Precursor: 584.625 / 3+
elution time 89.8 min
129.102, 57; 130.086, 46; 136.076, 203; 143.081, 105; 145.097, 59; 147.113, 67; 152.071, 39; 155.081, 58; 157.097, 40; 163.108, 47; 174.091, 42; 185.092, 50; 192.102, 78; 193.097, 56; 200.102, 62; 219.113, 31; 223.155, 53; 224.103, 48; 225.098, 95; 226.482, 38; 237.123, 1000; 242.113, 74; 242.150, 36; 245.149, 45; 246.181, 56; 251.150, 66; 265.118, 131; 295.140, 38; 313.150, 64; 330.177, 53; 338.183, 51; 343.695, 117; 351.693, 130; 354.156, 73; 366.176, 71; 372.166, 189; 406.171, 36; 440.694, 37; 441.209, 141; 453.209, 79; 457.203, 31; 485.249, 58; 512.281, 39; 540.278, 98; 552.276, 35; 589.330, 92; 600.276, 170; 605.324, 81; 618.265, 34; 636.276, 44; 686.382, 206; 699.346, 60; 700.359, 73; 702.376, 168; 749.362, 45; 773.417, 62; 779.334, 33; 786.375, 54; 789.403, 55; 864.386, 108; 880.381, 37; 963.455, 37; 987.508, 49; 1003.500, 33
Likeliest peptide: TYFSHIDVSP[+15.9949]GSAQVK [65%]
Measured neutral mass: 1750.853 Da
Ions assigned: 129.102: y1-H2O, 130.086: y1-NH3, 136.076: imm Y, 147.113: y1, 200.102: int(AQ), 223.155: int(HI-CO), 225.098: int(SH), 237.123: a2, 246.181: y2, 251.150: int(HI), 265.118: b2, 338.183: int(SHI), 351.693: y7^2, 354.156: int(FSH-H2O), 366.176: b6-H2O^2, 372.166: int(FSH), 453.209: int(SHID), 457.203: int(P[+15.9949]GSAQ), 485.249: int(FSHI), 589.330: y6, 618.265: b5-H2O, 636.276: b5, 702.376: y7, 749.362: b6, 789.403: y8, 864.386: b7, 963.455: b8, 1003.500: y10

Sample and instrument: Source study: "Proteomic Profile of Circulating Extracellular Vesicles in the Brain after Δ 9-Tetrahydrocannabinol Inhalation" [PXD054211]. The sample was prepared from Rattus norvegicus. The study asks whether inhaled delta-9-tetrahydrocannabinol (THC) changes the protein cargo of extracellular vesicles circulating in rat cerebrospinal fluid. Male and female rats received acute (single 1 h session) or chronic (14 days) aerosolized THC or vehicle; CSF from 3 rats of the same sex and treatment was pooled per sample and EVs were analysed by label-free proteomics. Sample details: strain: Wistar; material: cerebrospinal fluid extracellular vesicles; extract: size-exclusion EV isolation, RIPA lysis, tryptic digest. The digest was prepared with trypsin. MS/MS acquired on Q Exactive HF-X.